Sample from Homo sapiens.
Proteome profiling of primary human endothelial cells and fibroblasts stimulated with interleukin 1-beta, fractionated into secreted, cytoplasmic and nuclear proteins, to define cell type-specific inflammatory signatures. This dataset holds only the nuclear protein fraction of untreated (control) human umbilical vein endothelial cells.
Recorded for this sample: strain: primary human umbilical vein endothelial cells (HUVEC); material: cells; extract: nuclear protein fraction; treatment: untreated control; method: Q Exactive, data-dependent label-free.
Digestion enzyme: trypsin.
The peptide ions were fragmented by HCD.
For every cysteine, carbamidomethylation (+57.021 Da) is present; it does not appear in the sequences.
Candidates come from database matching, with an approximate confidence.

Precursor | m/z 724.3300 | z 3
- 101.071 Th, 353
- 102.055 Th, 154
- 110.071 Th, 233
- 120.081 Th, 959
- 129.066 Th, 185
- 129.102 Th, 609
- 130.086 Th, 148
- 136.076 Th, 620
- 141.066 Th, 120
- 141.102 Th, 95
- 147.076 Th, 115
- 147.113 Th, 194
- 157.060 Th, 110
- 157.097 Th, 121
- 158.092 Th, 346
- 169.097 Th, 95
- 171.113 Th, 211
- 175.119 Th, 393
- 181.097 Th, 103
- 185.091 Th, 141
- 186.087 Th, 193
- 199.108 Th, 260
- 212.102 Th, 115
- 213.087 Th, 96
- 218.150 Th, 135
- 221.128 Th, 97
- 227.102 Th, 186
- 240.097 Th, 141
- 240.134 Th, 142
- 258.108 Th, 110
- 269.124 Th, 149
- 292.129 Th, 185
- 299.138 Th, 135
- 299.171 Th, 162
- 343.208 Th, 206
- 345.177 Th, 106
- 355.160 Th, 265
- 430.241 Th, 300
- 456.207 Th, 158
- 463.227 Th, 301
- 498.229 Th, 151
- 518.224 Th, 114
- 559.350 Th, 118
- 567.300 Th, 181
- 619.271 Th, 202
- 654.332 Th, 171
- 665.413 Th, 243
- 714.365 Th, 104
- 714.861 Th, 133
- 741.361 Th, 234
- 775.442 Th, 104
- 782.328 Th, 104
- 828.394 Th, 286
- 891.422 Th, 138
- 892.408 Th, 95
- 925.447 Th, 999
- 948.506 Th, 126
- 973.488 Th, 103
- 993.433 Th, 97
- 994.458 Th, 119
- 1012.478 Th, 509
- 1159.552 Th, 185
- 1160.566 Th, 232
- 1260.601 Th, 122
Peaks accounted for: 175.119 y1 +R, 343.208 y3 +PA, 430.241 y4 +S, 567.300 y5 +H, 654.332 y6 +S, 741.361 y7 +S, 828.394 y8 +S, 925.447 y9 +P, 463.227 y9++, 1012.478 y10 +S, 1159.552 y11 +F, 1260.601 y12 +T, 199.108 b2 +TP, 456.207 b4 +EQ, 619.271 b5 +Y, 782.328 b6 +Y, 158.092 y1-NH3, 498.229 y10-NH3++, 181.097 b2-H2O, 993.433 b8-H2O, 171.113 a2, 141.102 int PA-CO, 157.097 int SP-CO, 169.097 int PA, 185.091 int SP, 227.102 int PE, 240.097 int EQ-H2O, 258.108 int EQ, 292.129 int QY, 355.160 int PEQ, 518.224 int PEQY, 101.071 immonium Q, 102.055 immonium E, 110.071 immonium H, 120.081 immonium F, 136.076 immonium Y
Best match: TPEQYYQTFSPSSSHSPAR picked at isotope +1 (fair, 80%); alternatively TPEQYYQ[+0.9840]TFSPSSSHSPAR (speculative, 5%)
Measured neutral mass: 2169.968 Da (M+1 peak)